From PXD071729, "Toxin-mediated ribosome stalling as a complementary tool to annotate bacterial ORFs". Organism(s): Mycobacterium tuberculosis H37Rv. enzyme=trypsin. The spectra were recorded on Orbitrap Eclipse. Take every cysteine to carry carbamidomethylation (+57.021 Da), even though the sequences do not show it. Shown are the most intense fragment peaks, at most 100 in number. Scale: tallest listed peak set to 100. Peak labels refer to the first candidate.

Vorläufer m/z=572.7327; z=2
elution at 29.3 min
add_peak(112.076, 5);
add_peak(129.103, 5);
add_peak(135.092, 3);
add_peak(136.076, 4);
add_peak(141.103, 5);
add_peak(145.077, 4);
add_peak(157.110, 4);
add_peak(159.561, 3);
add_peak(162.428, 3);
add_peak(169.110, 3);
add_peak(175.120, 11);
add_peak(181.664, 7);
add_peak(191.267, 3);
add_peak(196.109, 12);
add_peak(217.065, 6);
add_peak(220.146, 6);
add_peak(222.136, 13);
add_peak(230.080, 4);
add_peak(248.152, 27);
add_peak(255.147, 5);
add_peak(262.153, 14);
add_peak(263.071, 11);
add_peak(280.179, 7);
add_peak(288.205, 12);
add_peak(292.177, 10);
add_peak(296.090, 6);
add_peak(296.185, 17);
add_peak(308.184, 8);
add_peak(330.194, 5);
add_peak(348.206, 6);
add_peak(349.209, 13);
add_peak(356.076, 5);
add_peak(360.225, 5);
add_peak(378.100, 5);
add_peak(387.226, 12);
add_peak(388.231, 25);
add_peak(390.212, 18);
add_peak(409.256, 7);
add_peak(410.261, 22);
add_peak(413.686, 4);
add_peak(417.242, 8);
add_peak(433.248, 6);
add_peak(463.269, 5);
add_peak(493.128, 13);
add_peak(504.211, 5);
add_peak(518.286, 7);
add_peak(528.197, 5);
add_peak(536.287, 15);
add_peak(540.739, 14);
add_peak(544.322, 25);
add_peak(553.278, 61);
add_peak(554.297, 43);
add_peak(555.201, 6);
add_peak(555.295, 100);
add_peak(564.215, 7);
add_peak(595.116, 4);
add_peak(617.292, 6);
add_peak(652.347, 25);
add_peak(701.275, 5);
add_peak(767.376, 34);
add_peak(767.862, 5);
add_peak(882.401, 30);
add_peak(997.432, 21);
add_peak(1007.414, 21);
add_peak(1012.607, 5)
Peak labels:
- 175.120: y1
- 262.153: y2
- 390.212: y3
- 553.278: y4
- 652.347: y5
- 767.376: y6
- 882.401: y7
- 997.432: y8
- 263.071: b2
- 378.100: b3
- 493.128: b4
- 157.110: y1-H2O
- 528.197: b5-CH4SO
- 540.739: prec-CH4SO^2
- 136.076: imm Y
Assignment: M(ox)DDDVYQSR - 0.99
Modified residues: oxidation on M1 | Formula: C45H69N13O20S | Calculated monoisotopic mass: 1143.4503 Da | Error: +0.5 ppm | Explained intensity: 33% | Backbone bonds with an ion: 8 of 8 | Precursor neutral mass: 1143.451 Da